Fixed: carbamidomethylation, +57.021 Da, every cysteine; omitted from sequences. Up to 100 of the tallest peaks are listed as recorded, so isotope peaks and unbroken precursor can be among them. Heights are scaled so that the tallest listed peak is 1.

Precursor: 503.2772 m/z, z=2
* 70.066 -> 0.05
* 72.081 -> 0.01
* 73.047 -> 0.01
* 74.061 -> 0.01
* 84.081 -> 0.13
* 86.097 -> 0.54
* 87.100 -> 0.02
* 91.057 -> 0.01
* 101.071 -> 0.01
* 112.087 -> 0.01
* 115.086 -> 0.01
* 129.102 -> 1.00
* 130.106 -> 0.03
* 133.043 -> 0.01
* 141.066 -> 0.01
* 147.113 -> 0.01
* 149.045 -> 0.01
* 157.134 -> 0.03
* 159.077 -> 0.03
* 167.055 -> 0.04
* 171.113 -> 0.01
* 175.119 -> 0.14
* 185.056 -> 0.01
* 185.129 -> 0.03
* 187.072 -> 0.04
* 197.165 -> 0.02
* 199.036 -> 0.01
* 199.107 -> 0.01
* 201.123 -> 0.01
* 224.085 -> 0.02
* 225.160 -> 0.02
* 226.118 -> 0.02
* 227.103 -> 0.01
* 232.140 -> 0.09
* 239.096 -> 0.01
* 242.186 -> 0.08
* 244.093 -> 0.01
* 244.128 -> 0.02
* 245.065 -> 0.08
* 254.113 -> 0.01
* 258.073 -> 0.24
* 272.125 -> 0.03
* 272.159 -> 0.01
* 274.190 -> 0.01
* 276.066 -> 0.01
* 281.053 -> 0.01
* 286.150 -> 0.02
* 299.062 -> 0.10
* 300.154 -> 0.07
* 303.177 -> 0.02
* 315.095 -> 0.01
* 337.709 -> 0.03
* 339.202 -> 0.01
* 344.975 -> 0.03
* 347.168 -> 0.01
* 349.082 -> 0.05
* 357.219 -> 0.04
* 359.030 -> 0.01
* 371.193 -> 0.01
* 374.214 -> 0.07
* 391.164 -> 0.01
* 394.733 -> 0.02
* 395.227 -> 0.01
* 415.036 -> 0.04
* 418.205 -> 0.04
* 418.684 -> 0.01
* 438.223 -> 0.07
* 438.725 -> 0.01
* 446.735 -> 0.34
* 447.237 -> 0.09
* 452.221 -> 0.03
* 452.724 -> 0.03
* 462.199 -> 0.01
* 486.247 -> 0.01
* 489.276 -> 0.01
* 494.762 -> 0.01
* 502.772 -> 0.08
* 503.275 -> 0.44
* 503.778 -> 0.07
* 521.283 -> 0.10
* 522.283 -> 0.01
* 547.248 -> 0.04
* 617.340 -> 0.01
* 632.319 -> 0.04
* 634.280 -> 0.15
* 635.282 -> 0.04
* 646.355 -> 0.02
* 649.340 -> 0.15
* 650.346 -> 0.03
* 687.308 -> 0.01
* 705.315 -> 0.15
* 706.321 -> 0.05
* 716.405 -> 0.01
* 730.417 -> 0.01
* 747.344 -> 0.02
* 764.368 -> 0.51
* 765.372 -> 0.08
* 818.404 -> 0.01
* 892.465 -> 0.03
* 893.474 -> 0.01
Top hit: LKDQFAQR
Posterior probability: 99%
Modifications: none
Molecular formula: C44H72N14O13
Theoretical neutral mass: 1004.5403 Da
Bond coverage: 7 of 7
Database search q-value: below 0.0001
Stretches of unproven order: none
Assignments:
86.097  imm. L/I
764.368  y6
503.275  p 2+
446.735  y7 2+
649.340  y5
175.119  y1
84.081  imm. K-NH3
521.283  y4
447.237  y7 2+ M+1
242.186  b2
765.372  y6 M+1
374.214  y3
503.778  p 2+ M+1
438.223  y7-NH3 2+
632.319  y5-NH3
650.346  y5 M+1
892.465  y7
225.160  b2-NH3
286.150  y2-NH3
303.177  y2
747.344  y6-NH3
87.100  imm. L/I M+1
244.128  int. KD
347.168  int. QFA
494.762  p-NH3 2+
244.093  int. DQ
112.087  imm. R-NH3
101.071  imm. Q
522.283  y4 M+1
893.474  y7 M+1
339.202  b3-H2O
462.199  int. DQFA
438.725  y7-NH3 2+ M+1

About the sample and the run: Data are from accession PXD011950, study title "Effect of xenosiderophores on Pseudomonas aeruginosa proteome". Organism: Pseudomonas aeruginosa PAO1. The study asks how Pseudomonas aeruginosa changes its proteome when it senses siderophores made by other microbes (xenosiderophores). PAO1 was grown under iron starvation with or without different xenosiderophores, and cell lysates were analysed by shotgun proteomics in biological triplicates. Cells lysed by sonication; protein precipitated with ammonium acetate in methanol, reduced, alkylated and digested with trypsin; nanoLC-MS/MS on an EASY-nLC 1000 with a Q Exactive Plus, label-free shotgun proteomics. The protease used was trypsin.